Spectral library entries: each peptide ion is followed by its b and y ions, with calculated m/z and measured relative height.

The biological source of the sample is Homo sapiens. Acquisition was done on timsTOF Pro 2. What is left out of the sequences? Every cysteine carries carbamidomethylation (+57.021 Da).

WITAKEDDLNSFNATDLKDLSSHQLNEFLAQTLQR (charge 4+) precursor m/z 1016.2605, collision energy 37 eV
(645.37,53) "y5"; (666.87,100) "y11^2"; (716.40,49) "y6"; (844.42,35) "b7"; (1089.52,43) "b19^2";
(1121.10,53) "y19^2"; (1186.57,41) "b10"; (1229.14,50) "y21^2"

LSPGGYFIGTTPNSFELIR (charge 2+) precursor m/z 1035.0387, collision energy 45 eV
(288.20,26) "y2"; (401.29,27) "y3"; (412.22,48) "b5"; (530.33,45) "y4"; (575.28,100) "b6";
(677.40,33) "y5"; (722.35,79) "b7"; (764.43,23) "y6"; (835.43,19) "b8"; (878.47,28) "y7";
(892.46,45) "b9"; (975.53,18) "y8"; (993.50,28) "b10"; (1076.57,36) "y9"; (1094.55,28) "b11";
(1177.62,48) "y10"; (1234.64,52) "y11"; (1347.73,25) "y12"; (1392.68,18) "b14"; (1494.80,25) "y13"

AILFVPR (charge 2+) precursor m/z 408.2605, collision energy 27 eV
(272.17,14) "y2"; (371.24,35) "y3"; (518.31,100) "y4"; (631.39,97) "y5"; (641.40,14) "b6";
(744.48,17) "y6"

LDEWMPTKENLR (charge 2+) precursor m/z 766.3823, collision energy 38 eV
(358.16,99) "b3"; (531.29,72) "y4"; (544.24,100) "b4"; (857.48,77) "y7"; (988.52,74) "y8";
(1174.60,43) "y9"

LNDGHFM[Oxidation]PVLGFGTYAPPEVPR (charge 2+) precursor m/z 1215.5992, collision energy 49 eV
(684.31,75) "b6"; (694.39,72) "y6"; (1233.63,100) "y11"; (1344.64,57) "b12"; (1502.71,53) "b14";
(1599.85,51) "y15"; (1665.77,45) "b15"

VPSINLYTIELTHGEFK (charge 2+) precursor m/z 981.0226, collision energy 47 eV
(294.18,100) "y2"; (511.29,39) "b5"; (617.30,43) "y5"; (624.37,47) "b6"; (718.35,48) "y6";
(787.43,37) "b7"; (831.44,37) "y7"; (960.48,39) "y8"; (1174.61,84) "y10"; (1337.67,5) "y11";
(1564.80,27) "y13"

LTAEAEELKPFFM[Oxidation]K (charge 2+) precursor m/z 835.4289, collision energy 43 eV
(415.22,81) "b4"; (486.26,63) "b5"; (588.29,47) "y4"; (615.30,56) "b6"; (685.34,100) "y5";
(744.34,40) "b7"; (813.43,40) "y6"; (857.43,79) "b8"; (926.52,50) "y7"; (985.52,41) "b9";
(1055.56,40) "y8"; (1082.57,27) "b10"; (1184.60,57) "y9"; (1255.64,42) "y10"; (1455.72,36) "y12"

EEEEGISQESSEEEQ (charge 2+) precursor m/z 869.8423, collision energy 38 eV
(259.09,47) "b2"; (276.12,34) "y2"; (388.14,62) "b3"; (405.16,34) "y3"; (517.18,43) "b4";
(534.20,31) "y4"; (574.20,65) "b5"; (621.24,44) "y5"; (687.28,100) "b6"; (708.27,48) "y6";
(774.32,49) "b7"; (837.31,32) "y7"; (902.37,36) "b8"; (965.37,37) "y8"; (1031.42,27) "b9";
(1052.40,61) "y9"; (1118.45,8) "b10"; (1165.49,34) "y10"; (1205.48,15) "b11"; (1222.51,33) "y11";
(1334.52,22) "b12"; (1351.55,28) "y12"; (1463.57,12) "b13"; (1592.61,11) "b14"

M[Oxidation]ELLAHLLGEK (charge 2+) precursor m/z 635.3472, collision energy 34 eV
(277.09,51) "b2"; (333.18,66) "y3"; (390.17,100) "b3"; (446.26,44) "y4"; (503.25,42) "b4";
(559.34,42) "y5"; (574.29,40) "b5"; (696.40,33) "y6"; (711.35,64) "b6"; (767.44,46) "y7";
(824.43,86) "b7"; (880.53,49) "y8"; (937.52,36) "b8"; (993.61,61) "y9"; (994.54,43) "b9";
(1122.65,21) "y10"; (1123.58,65) "b10"